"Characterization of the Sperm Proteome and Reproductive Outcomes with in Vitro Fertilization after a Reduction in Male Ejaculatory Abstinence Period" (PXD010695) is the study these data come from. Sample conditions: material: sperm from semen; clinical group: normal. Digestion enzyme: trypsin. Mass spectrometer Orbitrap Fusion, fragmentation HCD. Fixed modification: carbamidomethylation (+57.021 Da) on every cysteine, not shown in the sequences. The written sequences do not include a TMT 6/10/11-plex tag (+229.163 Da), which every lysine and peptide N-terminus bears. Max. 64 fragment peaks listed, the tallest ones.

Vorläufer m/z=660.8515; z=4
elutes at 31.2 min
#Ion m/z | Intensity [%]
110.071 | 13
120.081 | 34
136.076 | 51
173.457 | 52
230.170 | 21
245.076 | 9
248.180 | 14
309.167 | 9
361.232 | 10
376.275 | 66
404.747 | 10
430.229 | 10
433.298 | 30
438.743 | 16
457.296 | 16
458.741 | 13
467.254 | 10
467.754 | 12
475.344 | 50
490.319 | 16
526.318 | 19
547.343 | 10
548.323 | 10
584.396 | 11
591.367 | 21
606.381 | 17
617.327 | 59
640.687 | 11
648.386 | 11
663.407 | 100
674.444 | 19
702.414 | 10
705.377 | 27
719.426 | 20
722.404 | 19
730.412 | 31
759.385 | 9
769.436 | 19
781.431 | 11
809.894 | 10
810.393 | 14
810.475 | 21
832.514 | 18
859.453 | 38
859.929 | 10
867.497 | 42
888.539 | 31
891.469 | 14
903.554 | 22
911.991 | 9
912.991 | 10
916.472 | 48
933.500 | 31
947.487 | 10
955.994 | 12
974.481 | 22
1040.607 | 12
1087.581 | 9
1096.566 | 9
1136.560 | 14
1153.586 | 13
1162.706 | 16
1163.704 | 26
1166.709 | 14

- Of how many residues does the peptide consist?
  Number of residues: 20.

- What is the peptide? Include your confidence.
  LNCIEDEGGQALAHALQTNK
Chance of being right: 0.99

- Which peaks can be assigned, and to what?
  y1: 376.275
y2: 490.319
y3: 591.367
y4: 719.426
y5: 832.514
y6: 903.554
y7: 1040.607
y10^2+: 648.386
y13^2+: 769.436
y15^2+: 891.469
y16^2+: 955.994
b2: 457.296
b3: 617.327
b4: 730.412
b5: 859.453
b6: 974.481
y16-NH3^2+: 947.487
a4: 702.414
imm. H: 110.071
intact tag: 230.170

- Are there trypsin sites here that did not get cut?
  Zero.

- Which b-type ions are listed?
  b2, b3, b4, b5 and b6.

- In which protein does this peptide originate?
  Dynein regulatory complex subunit 5 (TCTE1, Q5JU00), residues 371 to 390.